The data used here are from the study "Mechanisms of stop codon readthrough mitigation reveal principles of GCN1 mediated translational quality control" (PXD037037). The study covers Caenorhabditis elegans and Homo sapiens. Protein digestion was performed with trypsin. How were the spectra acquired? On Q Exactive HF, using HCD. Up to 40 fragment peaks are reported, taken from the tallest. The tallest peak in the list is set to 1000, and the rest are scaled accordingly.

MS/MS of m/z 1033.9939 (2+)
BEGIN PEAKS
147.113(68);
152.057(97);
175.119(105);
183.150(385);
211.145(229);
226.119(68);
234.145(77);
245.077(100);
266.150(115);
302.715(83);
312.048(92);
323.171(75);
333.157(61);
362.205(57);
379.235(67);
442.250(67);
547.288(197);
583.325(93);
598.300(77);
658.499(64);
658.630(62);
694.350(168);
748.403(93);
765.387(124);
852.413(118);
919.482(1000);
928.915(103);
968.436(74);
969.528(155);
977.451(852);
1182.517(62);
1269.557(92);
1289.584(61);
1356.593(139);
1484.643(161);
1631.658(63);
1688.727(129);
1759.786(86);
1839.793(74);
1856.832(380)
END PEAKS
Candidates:
1. LPPAGFGASSSNESAFGQQSK	secure
Monoisotopic mass: 2065.9705 Da | Precursor mass error: +1.3 ppm | Matched intensity: 66% | Backbone bonds with an ion: 15 of 20 | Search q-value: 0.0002 | Protein match: ATP-dependent RNA helicase glh-4 (glh-4, O76743) | Position in protein: 457-477
Matched peaks:
BEGIN PEAKS
147.113(68) y1;
152.057(97) n/a;
175.119(105) n/a;
183.150(385) a2;
211.145(229) b2;
226.119(68) internal PAG;
234.145(77) y2;
245.077(100) n/a;
266.150(115) internal PPA;
302.715(83) n/a;
312.048(92) n/a;
323.171(75) internal PPAG;
333.157(61) internal FGQ;
362.205(57) y3;
379.235(67) b4;
442.250(67) n/a;
547.288(197) y5;
583.325(93) b6;
598.300(77) n/a;
658.499(64) n/a;
658.630(62) n/a;
694.350(168) y6;
748.403(93) n/a;
765.387(124) y7;
852.413(118) y8;
919.482(1000) n/a;
928.915(103) y19 2+;
968.436(74) y20-H2O 2+;
969.528(155) n/a;
977.451(852) y20 2+;
1182.517(62) y11;
1269.557(92) y12;
1289.584(61) n/a;
1356.593(139) y13;
1484.643(161) y15;
1631.658(63) n/a;
1688.727(129) y17;
1759.786(86) y18;
1839.793(74) y19-NH3;
1856.832(380) y19
END PEAKS